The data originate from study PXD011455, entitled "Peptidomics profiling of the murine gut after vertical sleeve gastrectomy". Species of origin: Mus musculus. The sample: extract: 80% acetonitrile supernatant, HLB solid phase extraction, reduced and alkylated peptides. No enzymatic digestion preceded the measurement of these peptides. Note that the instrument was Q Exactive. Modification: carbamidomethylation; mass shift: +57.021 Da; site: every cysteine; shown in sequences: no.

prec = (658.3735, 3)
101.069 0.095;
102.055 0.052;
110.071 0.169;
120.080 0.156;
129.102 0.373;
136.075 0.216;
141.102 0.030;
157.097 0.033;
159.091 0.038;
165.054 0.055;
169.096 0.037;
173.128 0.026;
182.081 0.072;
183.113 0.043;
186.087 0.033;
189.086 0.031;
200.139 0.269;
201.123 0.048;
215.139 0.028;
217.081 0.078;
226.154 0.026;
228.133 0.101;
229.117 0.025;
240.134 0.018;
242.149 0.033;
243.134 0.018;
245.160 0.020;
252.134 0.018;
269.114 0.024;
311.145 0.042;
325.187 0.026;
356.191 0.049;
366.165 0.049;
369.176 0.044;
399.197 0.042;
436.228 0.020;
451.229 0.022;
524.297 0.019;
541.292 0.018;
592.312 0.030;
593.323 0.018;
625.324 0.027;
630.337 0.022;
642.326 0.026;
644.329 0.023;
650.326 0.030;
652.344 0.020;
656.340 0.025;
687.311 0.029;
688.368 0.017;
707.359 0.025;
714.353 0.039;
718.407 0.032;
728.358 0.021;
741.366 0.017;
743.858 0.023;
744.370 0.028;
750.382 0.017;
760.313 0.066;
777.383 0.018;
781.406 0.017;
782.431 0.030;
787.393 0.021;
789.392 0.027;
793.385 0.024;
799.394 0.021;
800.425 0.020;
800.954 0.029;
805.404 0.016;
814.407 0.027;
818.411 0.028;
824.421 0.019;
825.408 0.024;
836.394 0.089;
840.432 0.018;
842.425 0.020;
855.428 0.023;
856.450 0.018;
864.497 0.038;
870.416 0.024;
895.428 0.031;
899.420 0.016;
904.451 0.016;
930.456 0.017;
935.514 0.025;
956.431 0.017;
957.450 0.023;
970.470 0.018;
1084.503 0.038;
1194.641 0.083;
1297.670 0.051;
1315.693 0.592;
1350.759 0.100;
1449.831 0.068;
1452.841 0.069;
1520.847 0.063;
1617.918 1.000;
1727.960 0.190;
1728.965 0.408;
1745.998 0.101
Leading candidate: NIQPAVGQFQKARKLQF, probability 85%
PTMs: none
Calculated mass: 1972.1007 Da
Mass error: -1.0 ppm
Intensity explained: 36%
Bonds covered: 5 of 16
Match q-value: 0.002
Taxon: Mus musculus
Order taken from the database: N1-I2, G7-F17
What each peak is: imm. Q = 101.069; imm. F = 120.080; a(2) = 200.139; b(2) = 228.133; internal PAVG = 325.187; b(3) = 356.191; y(14)-17(2+) = 800.954; y(11) = 1350.759; y(12) = 1449.831; y(13) = 1520.847; y(14) = 1617.918; y(15)-17 = 1728.965